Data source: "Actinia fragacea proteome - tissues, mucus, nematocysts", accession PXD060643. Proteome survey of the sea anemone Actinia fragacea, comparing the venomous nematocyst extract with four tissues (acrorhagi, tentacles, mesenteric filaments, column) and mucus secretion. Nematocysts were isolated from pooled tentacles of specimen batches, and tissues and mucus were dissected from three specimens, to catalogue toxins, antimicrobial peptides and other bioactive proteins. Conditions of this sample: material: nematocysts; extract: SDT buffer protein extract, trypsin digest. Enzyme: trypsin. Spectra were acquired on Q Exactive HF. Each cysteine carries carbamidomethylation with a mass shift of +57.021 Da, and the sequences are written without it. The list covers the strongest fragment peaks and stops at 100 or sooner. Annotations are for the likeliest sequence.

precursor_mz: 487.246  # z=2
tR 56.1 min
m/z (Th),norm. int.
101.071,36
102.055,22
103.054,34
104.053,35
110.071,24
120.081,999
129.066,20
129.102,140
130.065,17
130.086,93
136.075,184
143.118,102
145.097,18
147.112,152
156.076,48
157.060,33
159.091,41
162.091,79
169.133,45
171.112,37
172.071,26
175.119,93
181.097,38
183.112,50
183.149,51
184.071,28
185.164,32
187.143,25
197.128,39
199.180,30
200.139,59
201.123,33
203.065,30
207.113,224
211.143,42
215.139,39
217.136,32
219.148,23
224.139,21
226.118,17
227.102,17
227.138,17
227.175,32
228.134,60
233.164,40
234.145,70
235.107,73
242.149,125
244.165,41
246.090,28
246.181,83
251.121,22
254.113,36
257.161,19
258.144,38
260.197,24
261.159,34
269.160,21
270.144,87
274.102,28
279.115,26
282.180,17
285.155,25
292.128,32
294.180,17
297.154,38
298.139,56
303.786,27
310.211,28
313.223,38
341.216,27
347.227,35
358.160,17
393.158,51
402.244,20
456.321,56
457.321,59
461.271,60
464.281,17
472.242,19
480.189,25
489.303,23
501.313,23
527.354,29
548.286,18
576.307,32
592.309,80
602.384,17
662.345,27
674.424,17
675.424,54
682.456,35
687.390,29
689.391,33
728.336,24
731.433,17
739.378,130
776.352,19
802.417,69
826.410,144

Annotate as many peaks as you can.
imm. M = 104.053, imm. F = 120.081, y1-H2O = 129.102, y1-NH3 = 130.086, y1 = 147.112, a2 = 207.113, y2 = 234.145, b2 = 235.107, y3 = 347.227, int(FMN) = 393.158, y4 = 461.271, int(SFMN) = 480.189, y5 = 592.309, y6 = 739.378, y7 = 826.410

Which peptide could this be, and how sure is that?
FSFMNLSK
Certainty: very strong
Competing matches: -

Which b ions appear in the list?
b2.

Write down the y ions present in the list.
y1, y2, y3, y4, y5, y6 and y7.